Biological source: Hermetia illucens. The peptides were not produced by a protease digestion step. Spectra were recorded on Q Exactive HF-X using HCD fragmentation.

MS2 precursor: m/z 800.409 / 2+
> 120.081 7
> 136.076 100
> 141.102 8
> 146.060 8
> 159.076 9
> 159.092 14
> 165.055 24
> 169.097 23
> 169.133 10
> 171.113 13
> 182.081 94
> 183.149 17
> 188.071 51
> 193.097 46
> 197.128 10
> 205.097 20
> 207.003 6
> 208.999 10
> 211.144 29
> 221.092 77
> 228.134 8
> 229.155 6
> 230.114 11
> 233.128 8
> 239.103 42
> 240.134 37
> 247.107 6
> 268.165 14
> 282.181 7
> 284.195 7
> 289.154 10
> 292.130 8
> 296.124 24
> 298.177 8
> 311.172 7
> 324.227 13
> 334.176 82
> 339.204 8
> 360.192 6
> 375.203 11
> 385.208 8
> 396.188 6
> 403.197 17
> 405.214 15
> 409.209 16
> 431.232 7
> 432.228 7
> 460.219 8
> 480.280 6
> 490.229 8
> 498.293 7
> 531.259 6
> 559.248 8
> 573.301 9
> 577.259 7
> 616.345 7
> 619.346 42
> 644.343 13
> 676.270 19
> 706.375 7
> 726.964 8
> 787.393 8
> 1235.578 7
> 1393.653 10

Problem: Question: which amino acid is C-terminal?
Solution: Tyrosine, written Y.

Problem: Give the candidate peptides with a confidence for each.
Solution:
  GYLAPAAYSSPLLGGY | confident, 99%

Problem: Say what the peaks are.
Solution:
immonium Y	136.076
int. AP-CO	141.102
int. AP	169.097
int. LG	171.113
y1+	182.081
int. PL-CO	183.149
a2+	193.097
int. PL	211.144
b2+	221.092
int. LGG	228.134
y2+	239.103
int. APA	240.134
int. LAP	282.181
int. LLG	284.195
y3+	296.124
int. SPL	298.177
int. APAA	311.172
int. PLL	324.227
b3+	334.176
int. SSPL	385.208
int. PAAY	403.197
b4+	405.214
y4+	409.209
int. PAAYS	490.229
b6+	573.301
int. PAAYSS	577.259
a7+	616.345
y6+	619.346
b7+	644.343
y7+	706.375

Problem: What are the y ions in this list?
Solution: y1, y2, y3, y4, y6 and y7.

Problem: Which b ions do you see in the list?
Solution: b2, b3, b4, b6 and b7.

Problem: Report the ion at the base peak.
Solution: The peak at m/z 136.076 is immonium Y: the immonium ion of tyrosine.

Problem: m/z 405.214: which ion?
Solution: mz=405.214; ion=b4+; description=the first 4 residues (GYLA), charge 1+